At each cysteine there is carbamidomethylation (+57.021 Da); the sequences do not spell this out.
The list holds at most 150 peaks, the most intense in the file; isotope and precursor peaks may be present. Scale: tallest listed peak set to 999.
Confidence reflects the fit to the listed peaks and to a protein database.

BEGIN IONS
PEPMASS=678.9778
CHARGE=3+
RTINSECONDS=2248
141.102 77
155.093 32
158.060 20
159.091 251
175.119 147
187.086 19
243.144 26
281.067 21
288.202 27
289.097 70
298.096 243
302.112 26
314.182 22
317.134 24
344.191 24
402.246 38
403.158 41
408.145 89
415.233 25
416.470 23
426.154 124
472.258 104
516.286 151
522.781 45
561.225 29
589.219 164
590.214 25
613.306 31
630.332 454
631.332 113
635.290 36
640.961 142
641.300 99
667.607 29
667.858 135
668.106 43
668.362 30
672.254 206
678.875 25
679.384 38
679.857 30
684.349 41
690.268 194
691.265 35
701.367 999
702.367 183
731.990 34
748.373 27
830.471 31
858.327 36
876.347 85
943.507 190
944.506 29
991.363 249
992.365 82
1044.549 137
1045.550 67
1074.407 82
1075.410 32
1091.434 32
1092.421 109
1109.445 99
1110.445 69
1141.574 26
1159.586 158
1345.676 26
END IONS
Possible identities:
1. HCQYTWDTK[GG]ANNNLR [secure, 99%]
PTMs: a diglycine remnant of ubiquitin on K9
Chemical formula: C85H127N29O28S
Calculated monoisotopic mass: 2033.9126 Da
Cleavages seen: 13 of 14
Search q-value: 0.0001
Protein: Tyrosyl-DNA phosphodiesterase 2 (Tdp2, Q9JJX7)
Species: Mus musculus
Identified fragments:
- 159.09: imm. W
- 175.12: y1
- 288.20: y2
- 289.10: int(CQ)
- 298.10: b2
- 302.11: int(WD)
- 314.18: int(K[GG]A)
- 344.19: int(TK[GG])
- 402.25: y3
- 403.16: int(TWD)
- 408.15: b3-H2O
- 415.23: int(TK[GG]A)
- 426.15: b3
- 472.26: y7++
- 516.29: y4
- 522.78: y8++
- 561.23: a4
- 589.22: b4
- 613.31: y5-NH3
- 630.33: y5
- 631.33: y5 M+1
- 672.25: b5-H2O
- 684.35: y6-NH3
- 690.27: b5
- 701.37: y6
- 702.37: y6 M+1
- 858.33: b6-H2O
- 876.35: b6
- 943.51: y7
- 944.51: y7 M+1
- 991.36: b7
- 992.37: b7 M+1
- 1044.55: y8
- 1045.55: y8 M+1
- 1074.41: b8-H2O
- 1075.41: b8-H2O M+1
- 1092.42: b8
- 1141.57: y9-H2O
- 1159.59: y9
- 1345.68: y10

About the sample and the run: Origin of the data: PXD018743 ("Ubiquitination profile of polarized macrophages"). Origin (species): Mus musculus. The sample: material: macrophages; treatment: vehicle (PBS); extract: K-ε-GG ubiquitin remnant peptide enrichment. The enzyme used for digestion was trypsin. Instrument: Q Exactive; fragmentation: HCD.